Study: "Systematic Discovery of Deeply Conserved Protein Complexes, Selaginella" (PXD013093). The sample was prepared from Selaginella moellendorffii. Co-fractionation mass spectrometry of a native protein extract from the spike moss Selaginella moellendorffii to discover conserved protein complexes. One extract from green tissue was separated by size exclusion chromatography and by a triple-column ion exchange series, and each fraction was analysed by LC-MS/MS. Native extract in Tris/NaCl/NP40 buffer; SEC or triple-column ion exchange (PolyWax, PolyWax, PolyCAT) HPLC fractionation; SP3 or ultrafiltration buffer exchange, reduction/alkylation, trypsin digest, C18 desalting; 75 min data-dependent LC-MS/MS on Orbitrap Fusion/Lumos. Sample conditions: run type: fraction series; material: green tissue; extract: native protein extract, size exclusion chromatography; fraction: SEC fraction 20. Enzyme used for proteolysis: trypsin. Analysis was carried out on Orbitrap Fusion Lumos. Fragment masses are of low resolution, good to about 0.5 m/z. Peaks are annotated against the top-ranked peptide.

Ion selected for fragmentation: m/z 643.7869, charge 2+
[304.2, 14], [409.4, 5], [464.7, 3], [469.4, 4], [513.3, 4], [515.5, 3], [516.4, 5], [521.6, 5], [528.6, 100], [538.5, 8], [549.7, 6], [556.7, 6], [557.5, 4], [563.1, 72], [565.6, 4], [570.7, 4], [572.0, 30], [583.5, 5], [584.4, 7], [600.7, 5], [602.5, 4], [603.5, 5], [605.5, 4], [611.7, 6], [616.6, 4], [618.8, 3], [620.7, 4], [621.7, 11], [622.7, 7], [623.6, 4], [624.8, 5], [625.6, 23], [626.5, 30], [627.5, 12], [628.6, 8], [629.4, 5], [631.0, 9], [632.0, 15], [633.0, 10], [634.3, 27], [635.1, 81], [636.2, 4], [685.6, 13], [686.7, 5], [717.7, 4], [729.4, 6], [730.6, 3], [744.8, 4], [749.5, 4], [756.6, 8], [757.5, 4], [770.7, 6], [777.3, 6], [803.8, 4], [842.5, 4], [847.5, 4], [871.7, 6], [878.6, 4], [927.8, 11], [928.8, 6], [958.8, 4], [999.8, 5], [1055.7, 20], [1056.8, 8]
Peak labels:
ion	m/z
y3+	409.4
b6-H2O+	513.3
y9++	528.6
y4+	538.5
y10-H2O++	563.1
y10++	572.0
b7-H2O+	584.4
b7+	602.5
prec-H2O++	635.1
y5+	685.6
y5+ isotope	686.7
b8+	749.5
y6+	756.6
y6+ isotope	757.5
y7+	871.7
b9+	878.6
y9+	1055.7
y9+ isotope	1056.8
Proposed sequence: SGSPSDAFEYAR, confident
Modifications: none | Molecular formula: C55H79N15O21 | Theoretical neutral mass: 1285.5575 Da | Mass error: +1.4 ppm | Share of listed intensity explained: 54% | Source protein: Uncharacterized protein (SELMODRAFT_24001, D8SAV1) | Location: 160-171 | Neutral mass: 1285.559 Da